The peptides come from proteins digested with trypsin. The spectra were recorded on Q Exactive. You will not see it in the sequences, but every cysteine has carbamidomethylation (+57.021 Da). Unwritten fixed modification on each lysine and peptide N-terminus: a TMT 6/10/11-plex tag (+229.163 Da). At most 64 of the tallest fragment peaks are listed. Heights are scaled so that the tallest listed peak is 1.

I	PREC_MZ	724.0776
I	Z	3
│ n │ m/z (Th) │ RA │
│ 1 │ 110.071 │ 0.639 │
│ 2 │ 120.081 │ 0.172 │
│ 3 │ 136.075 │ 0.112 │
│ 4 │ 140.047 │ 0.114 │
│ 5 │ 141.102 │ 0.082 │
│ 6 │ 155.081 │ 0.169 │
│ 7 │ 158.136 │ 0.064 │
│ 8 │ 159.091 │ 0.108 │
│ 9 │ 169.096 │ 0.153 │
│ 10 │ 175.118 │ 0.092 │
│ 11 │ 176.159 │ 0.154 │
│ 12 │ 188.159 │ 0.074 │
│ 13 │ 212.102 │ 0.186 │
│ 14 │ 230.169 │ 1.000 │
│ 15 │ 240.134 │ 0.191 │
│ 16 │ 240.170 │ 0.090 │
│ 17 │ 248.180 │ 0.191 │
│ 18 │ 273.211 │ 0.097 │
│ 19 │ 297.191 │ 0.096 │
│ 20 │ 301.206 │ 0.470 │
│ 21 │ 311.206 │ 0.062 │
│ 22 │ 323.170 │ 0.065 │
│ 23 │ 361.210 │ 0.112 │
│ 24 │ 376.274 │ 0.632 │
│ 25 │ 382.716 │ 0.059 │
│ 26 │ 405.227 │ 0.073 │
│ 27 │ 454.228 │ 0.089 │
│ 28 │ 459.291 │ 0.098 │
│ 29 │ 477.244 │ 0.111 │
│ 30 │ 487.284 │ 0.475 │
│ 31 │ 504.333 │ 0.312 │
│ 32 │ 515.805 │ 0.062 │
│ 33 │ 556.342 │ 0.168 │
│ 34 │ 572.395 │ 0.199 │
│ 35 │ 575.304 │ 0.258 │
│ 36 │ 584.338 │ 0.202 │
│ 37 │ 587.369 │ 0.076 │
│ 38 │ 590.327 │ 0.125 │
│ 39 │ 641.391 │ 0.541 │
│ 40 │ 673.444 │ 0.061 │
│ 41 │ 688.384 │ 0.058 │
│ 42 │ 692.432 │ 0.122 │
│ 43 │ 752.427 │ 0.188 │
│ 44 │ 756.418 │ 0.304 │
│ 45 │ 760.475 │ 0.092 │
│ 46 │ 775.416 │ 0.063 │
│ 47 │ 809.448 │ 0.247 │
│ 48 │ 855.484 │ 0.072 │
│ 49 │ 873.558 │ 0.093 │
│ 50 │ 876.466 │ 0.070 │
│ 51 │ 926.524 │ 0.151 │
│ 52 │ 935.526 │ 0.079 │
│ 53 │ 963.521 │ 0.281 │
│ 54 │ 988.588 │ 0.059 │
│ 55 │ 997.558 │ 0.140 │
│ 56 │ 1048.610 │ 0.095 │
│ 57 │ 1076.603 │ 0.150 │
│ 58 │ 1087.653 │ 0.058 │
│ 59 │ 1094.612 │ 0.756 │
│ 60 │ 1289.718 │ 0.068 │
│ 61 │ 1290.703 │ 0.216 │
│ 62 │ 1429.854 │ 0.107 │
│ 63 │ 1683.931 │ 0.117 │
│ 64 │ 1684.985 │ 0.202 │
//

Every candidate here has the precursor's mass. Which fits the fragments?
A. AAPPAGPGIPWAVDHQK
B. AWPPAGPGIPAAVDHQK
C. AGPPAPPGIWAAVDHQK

AWPPAGPGIPAAVDHQK, candidate B. Matched b and y ions by option: 8 for A, 16 for B and 9 for C.

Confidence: very strong
Annotated peaks: whole tag at 230.169; y8 at 1094.612; immonium H at 110.071; y1 at 376.274; y3 at 641.391; b2 at 487.284; b1 at 301.206; y2 at 504.333; y4 at 756.418; b8 at 963.521; b6 at 809.448; b3 at 584.338; PAA internal at 240.134; b5 at 752.427; GPG internal at 212.102; GP internal at 155.081; a3 at 556.342; PA internal at 169.096; y6 at 926.524; b9 at 1076.603; y7 at 997.558; y15 at 1683.931; PPAGPG internal at 477.244; immonium W at 159.091; a2 at 459.291; a1 at 273.211; a9 at 1048.610; PAAVD internal at 454.228; PA-28 internal at 141.102; a8 at 935.526; y5 at 855.484; PPAG internal at 323.170